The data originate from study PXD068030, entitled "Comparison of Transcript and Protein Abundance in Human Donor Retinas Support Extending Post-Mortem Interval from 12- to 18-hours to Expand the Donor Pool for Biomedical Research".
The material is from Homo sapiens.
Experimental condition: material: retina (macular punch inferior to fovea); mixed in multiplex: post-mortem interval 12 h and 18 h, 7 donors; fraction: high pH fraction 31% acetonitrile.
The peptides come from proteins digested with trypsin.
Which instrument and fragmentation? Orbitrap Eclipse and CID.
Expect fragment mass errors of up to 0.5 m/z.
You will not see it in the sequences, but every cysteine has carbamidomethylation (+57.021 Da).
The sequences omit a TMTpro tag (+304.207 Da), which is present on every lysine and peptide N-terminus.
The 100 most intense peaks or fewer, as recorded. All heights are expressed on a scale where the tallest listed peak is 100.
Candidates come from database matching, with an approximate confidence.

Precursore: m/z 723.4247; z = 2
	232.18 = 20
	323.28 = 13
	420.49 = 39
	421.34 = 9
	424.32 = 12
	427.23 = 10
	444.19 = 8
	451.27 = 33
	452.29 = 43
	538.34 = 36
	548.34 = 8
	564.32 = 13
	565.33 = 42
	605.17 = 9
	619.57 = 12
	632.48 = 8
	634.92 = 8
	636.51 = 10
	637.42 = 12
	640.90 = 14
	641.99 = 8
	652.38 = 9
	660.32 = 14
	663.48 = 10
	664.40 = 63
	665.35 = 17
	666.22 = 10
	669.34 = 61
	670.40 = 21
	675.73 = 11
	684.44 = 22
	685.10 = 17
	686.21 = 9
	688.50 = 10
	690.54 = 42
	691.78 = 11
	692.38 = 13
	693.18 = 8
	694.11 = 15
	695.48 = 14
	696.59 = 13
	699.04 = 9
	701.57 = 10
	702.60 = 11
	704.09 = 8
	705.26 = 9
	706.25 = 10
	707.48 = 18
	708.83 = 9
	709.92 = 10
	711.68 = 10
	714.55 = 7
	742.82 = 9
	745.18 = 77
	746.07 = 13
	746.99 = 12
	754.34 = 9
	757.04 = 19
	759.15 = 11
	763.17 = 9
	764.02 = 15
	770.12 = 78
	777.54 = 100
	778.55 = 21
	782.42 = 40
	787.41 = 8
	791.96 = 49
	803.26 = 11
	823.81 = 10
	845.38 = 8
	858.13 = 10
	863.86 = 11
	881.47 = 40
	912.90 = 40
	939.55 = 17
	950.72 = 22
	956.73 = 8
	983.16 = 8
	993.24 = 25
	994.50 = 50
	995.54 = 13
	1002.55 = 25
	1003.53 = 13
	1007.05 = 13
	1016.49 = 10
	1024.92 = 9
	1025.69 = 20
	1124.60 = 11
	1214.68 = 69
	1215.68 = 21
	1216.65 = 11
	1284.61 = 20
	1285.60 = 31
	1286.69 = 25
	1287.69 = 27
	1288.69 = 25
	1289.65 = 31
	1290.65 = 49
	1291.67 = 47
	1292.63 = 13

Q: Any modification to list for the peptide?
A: Negative.

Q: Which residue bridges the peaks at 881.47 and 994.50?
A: Subtraction gives 113.03, which matches the residue mass of leucine or isoleucine (L/I) (113.08).

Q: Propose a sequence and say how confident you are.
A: FLVLPQPDGR, 99%

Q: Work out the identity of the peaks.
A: b4 at 777.54, b8 at 1214.68, b3 at 664.40, y6 at 669.34, y9 at 994.50, b1 at 452.29, b2 at 565.33, y7 at 782.42, y8 at 881.47, b6 at 1002.55, b8 M+1 at 1215.68, y6 M+1 at 670.40, b4 M+1 at 778.55, y2 at 232.18, b3 M+1 at 665.35, b6 M+1 at 1003.53, y9 M+1 at 995.54, a1 at 424.32, y4-NH3 at 427.23, a3 at 636.51, y4 at 444.19, b2-NH3 at 548.34, parent-H2O(2+) at 714.55

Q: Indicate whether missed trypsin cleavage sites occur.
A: Count: 0.

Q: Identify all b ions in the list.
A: b1, b2, b3, b4, b6 and b8.